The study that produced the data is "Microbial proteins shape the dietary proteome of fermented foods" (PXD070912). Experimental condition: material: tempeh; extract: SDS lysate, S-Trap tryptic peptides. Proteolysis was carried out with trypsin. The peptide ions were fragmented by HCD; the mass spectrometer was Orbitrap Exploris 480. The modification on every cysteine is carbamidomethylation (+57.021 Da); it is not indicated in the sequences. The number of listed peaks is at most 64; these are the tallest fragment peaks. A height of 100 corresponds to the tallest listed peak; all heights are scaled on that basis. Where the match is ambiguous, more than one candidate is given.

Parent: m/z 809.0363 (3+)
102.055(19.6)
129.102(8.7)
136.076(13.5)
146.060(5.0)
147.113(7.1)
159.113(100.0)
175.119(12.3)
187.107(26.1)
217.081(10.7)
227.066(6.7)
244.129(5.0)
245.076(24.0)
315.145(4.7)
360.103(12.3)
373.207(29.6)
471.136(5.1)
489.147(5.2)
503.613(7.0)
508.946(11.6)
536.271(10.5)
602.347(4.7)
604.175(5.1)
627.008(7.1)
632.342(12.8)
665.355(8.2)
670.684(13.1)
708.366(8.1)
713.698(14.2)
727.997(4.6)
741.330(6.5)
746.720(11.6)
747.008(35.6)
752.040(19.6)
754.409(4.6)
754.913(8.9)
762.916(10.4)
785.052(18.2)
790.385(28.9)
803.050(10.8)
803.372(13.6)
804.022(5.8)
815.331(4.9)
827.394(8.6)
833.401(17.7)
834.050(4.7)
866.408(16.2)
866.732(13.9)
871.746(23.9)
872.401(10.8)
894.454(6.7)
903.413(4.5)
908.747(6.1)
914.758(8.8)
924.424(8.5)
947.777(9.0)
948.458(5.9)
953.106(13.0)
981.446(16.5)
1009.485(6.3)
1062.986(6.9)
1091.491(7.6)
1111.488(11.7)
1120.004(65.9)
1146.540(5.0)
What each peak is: 147.113 = y1 +K; 373.207 = y3 +PE; 536.271 = y4 +Y; 894.454 = y8; 1009.485 = y9 +D; 1146.540 = y10 +H; 924.424 = y16^2+; 981.446 = y17^2+ +N; 1062.986 = y18^2+ +Y; 1091.491 = y19^2+ +G; 727.997 = y19^3+; 1120.004 = y20^2+ +G; 187.107 = b2 +SV; 244.129 = b3 +G; 129.102 = y1-H2O; 1111.488 = y20-NH3^2+; 159.113 = a2; 102.055 = immonium E; 136.076 = immonium Y
Best candidate: SVGGYNDDTNKQHDTTGVYPEK [99%]
Modified residues: none; Error: +1.7 ppm; Intensity explained: 42%; Measured neutral mass: 2424.087 Da; Residues whose order the peaks leave open: S1-V2, D7-Q12, T15-V18, P20-E21